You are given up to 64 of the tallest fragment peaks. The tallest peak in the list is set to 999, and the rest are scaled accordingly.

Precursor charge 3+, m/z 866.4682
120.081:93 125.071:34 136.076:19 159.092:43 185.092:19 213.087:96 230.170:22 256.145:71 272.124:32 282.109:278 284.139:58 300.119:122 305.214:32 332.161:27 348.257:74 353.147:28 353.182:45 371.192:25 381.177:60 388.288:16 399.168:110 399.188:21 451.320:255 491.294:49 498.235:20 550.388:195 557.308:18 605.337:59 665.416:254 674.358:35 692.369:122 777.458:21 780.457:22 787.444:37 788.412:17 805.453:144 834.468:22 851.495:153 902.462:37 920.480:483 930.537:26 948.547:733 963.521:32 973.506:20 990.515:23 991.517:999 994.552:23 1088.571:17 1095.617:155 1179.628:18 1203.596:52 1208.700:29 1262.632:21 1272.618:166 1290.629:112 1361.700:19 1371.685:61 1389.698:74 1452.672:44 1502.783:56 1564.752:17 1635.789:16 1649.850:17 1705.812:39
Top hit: [TMTpro]-WNSLDAPDSVLFPWDVK[TMTpro]
Assignment confidence: 0.99
Mods: a TMTpro tag on the N-terminus and a TMTpro tag on K17 | Molecular formula: C110[13C]14H183N23[15N]4O33 | Monoisotopic mass: 2596.3823 Da | Error: +0.2 ppm | Bonds covered: 16 of 16 | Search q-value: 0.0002 | Protein: Iron-responsive element-binding protein 2 (Ireb2, Q62751) | Precursor neutral mass: 2596.383 Da
Peak assignments: [(451.320, "y1+"), (550.388, "y2+"), (665.416, "y3+"), (851.495, "y4+"), (948.547, "y5+"), (1095.617, "y6+"), (1208.700, "y7+"), (491.294, "b1+"), (605.337, "b2+"), (692.369, "b3+"), (805.453, "b4+"), (920.480, "b5+"), (991.517, "b6+"), (1088.571, "b7+"), (1203.596, "b8+"), (1290.629, "b9+"), (1389.698, "b10+"), (1502.783, "b11+"), (1649.850, "b12+"), (834.468, "y4-NH3+"), (930.537, "y5-H2O+"), (674.358, "b3-H2O+"), (787.444, "b4-H2O+"), (902.462, "b5-H2O+"), (973.506, "b6-H2O+"), (1272.618, "b9-H2O+"), (1371.685, "b10-H2O+"), (777.458, "a4+"), (963.521, "a6+"), (1262.632, "a9+"), (1361.700, "a10+"), (185.092, "PD-CO internal"), (213.087, "PD internal"), (256.145, "PW-CO internal"), (282.109, "PDS-H2O internal"), (284.139, "PW internal"), (300.119, "PDS internal"), (399.168, "PWD internal"), (399.188, "PDSV internal"), (498.235, "PWDV internal"), (120.081, "Imm-F"), (159.092, "Imm-W"), (305.214, "intact tag")]

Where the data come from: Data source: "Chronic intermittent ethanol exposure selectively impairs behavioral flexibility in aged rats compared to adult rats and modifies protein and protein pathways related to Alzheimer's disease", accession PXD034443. Sample source (organism): Rattus norvegicus. Conditions of this sample: material: hippocampus; time: aged (70 weeks old at start); tmt mix: ethanol gavage and water gavage rats; fraction: 9. Proteins were proteolysed with trypsin. Measurements were performed with Q Exactive HF as the instrument.